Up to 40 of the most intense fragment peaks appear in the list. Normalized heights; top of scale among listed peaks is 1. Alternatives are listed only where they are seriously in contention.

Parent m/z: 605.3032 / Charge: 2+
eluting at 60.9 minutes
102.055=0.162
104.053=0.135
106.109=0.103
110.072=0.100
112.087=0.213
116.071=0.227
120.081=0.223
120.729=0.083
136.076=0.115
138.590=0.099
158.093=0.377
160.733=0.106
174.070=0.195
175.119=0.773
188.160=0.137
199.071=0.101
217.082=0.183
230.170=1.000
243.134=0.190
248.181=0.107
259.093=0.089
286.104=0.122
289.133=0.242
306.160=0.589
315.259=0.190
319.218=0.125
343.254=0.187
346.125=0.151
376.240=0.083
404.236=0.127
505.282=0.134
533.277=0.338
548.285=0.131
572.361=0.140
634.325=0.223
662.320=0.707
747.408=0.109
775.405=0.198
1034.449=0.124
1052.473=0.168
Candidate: [TMT6plex]-SSEELEMR, almost certain
Modified residues: a TMT 6/10/11-plex tag on the N-terminus
Theoretical neutral mass: 1208.5910 Da
Matched intensity: 71%
Bond coverage: 6 of 7
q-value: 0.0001
Order taken from the database: S1-S2
Labelled peaks: 102.055: imm(E), 104.053: imm(M), 112.087: imm(R-NH3), 158.093: y1-NH3, 175.119: y1, 199.071: internal-SE-H2O, 217.082: internal-SE, 230.170: whole tag, 243.134: internal-EL, 259.093: internal-EE, 289.133: y2-NH3, 306.160: y2, 346.125: internal-SEE, 376.240: a2, 404.236: b2, 505.282: a3, 533.277: b3, 548.285: y4, 634.325: a4, 662.320: b4, 747.408: a5, 775.405: b5

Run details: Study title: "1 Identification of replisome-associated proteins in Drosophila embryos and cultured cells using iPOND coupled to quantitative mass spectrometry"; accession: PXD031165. Sampled organism(s): Drosophila melanogaster. Experimental condition: material: whole embryos; time: 3-5 h after egg laying (post-MZT); extract: iPOND streptavidin pull-down of EdU-labelled nascent chromatin; multiplexed conditions: EdU pulse and thymidine chase replicates. Enzymatic digestion was performed using trypsin. Fragmentation = HCD.